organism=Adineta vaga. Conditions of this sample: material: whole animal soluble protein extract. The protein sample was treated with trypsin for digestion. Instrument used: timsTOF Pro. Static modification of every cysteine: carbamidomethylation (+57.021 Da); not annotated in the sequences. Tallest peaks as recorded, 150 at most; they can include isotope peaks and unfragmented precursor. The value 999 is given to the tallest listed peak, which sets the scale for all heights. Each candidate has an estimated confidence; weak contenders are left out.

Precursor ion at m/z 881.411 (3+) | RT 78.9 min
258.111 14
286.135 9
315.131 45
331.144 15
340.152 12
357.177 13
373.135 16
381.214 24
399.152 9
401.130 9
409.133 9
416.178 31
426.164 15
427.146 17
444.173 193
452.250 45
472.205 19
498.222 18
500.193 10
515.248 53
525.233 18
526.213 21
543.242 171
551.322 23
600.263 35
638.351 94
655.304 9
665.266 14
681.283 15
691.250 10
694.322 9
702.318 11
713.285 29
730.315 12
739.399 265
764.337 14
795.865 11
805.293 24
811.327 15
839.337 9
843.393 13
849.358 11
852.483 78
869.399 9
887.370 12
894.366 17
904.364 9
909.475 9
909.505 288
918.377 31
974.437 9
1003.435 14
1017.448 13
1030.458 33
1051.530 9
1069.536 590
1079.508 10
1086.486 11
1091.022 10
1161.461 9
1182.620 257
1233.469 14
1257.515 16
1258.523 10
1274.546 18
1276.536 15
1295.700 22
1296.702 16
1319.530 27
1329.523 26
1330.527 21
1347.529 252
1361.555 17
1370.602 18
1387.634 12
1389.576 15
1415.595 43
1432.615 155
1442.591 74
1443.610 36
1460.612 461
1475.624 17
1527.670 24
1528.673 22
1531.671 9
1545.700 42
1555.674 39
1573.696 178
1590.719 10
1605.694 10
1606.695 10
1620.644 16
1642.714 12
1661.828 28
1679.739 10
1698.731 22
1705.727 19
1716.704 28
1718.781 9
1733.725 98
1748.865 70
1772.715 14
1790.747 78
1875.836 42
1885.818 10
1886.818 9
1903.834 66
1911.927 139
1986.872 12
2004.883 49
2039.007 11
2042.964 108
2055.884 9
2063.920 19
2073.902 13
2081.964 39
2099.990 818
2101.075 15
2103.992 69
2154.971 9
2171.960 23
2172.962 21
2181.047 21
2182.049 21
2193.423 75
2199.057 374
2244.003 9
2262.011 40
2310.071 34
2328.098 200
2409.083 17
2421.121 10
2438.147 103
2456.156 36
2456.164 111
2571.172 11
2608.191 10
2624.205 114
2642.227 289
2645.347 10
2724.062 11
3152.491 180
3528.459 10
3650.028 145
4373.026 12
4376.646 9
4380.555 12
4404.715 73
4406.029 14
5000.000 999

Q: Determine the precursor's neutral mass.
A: Result 2641.211 Da; calc: (m/z − 1.00728) × 3.

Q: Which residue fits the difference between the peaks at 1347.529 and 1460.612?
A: The distance between the peaks is 113.083, which fits the residue mass of leucine or isoleucine (L/I), 113.084.

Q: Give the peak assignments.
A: 381.214 (y3); 452.250 (y4); 551.322 (y5); 638.351 (y6); 739.399 (y7); 852.483 (y8); 909.505 (y9); 1069.536 (y10); 1182.620 (y11); 1295.700 (y12); 1661.828 (y15); 1748.865 (y16); 1911.927 (y17); 2042.964 (y18); 2099.990 (y19); 2199.057 (y20); 2328.098 (y21); 2456.156 (y22); 2571.172 (y23); 315.131 (b3); 444.173 (b4); 543.242 (b5); 600.263 (b6); 894.366 (b8); 1347.529 (b12); 1460.612 (b13); 1573.696 (b14); 1733.725 (b15); 1790.747 (b16); 1903.834 (b17); 2004.883 (b18); 2262.011 (b21); 2409.083 (b22); 1051.530 (y10-H2O); 2081.964 (y19-H2O); 2181.047 (y20-H2O); 1091.022 (y20-H2O^2+); 2438.147 (y22-H2O); 426.164 (b4-H2O); 427.146 (b4-NH3); 525.233 (b5-H2O); 526.213 (b5-NH3); 1329.523 (b12-H2O); 665.266 (b12-H2O^2+); 1442.591 (b13-H2O); 1555.674 (b14-H2O); 1716.704 (b15-NH3); 887.370 (b16-NH3^2+); 1885.818 (b17-H2O); 1986.872 (b18-H2O); 2073.902 (b19-H2O); 2244.003 (b21-H2O); 416.178 (a4); 515.248 (a5); 1319.530 (a12); 1432.615 (a13); 1545.700 (a14); 1705.727 (a15); 1875.836 (a17); 2642.227 (precursor); 258.111 (internal QE); 331.144 (internal ICG); 357.177 (internal QEV); 373.135 (internal DQE); 472.205 (internal DQEV); 1296.702 (y12 isotope); 1330.527 (b12-H2O isotope); 1886.818 (b17-H2O isotope); 2182.049 (y20-H2O isotope)

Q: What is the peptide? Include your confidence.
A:
#1 ADQEVGMYSHDNIICGITSVAFSK - confident

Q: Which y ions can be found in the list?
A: y3, y4, y5, y6, y7, y8, y9, y10, y11, y12, y15, y16, y17, y18, y19, y20, y21, y22 and y23.

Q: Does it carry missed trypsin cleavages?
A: No.

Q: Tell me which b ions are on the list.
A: b3, b4, b5, b6, b8, b12, b13, b14, b15, b16, b17, b18, b21 and b22.